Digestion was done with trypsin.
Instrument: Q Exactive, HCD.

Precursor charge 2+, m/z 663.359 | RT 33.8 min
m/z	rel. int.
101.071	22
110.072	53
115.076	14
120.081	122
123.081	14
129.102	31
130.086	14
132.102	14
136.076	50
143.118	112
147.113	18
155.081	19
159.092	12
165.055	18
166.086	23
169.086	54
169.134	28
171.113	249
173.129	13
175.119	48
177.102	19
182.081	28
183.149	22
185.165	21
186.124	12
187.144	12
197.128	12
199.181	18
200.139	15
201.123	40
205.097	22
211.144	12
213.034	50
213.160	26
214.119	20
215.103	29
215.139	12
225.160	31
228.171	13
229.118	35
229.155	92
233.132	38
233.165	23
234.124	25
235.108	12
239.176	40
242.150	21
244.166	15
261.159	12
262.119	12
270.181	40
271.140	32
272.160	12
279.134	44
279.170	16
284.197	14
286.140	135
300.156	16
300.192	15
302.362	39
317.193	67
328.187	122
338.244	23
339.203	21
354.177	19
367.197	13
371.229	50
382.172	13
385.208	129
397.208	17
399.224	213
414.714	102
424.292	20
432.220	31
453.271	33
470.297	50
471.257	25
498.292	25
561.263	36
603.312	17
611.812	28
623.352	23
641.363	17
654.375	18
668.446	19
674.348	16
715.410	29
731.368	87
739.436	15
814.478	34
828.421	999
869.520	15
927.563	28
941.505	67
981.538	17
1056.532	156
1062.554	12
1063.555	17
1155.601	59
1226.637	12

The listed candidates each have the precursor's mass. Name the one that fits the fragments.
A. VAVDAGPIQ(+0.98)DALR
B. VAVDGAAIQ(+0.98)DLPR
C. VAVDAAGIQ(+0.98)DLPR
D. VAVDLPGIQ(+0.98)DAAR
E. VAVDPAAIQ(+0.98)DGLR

D, namely VAVDLPGIQ(+0.98)DAAR.

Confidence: 0.99
Peak labels: y8+ 828.421, b2+ 171.113, AVDL internal 399.224, y10+ 1056.532, AVD internal 286.140, b4+ 385.208, VDL internal 328.187, a2+ 143.118, y8++ 414.714, y7+ 731.368, y3+ 317.193, y9+ 941.505, y11+ 1155.601, a5+ 470.297, y1+ 175.119, DL-CO internal 201.123, b3+ 270.181, y5+ 561.263, DL internal 229.118, y4+ 432.220, VD internal 215.103, b5+ 498.292, y9++ 471.257, LP-CO internal 183.149, PG internal 155.081, PGIQ(+0.98) internal 397.208, y6+ 674.348, GIQ(+0.98) internal 300.156, b4-H2O+ 367.197, y12+ 1226.637, b11-H2O+ 1062.554, LP internal 211.144